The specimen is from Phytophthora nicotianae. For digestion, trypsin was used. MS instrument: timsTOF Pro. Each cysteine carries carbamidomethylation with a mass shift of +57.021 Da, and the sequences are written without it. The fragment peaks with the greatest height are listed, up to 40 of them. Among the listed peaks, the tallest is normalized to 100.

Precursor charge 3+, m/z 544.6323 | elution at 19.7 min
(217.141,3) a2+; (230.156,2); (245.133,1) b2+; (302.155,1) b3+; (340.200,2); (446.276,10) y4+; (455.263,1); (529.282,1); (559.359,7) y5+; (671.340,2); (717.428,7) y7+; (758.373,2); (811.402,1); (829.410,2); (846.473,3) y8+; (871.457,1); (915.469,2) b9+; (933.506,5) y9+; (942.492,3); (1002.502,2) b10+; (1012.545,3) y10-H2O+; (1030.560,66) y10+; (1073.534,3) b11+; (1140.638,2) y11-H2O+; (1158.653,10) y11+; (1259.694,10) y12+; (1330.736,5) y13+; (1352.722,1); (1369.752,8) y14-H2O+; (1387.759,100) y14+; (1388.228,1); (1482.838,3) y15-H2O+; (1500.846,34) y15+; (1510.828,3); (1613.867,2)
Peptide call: MLGATKPSESALGTIR
Posterior probability: 99%
Share of listed intensity explained: 92%; Bond coverage: 12 of 15; Taxon: Phytophthora nicotianae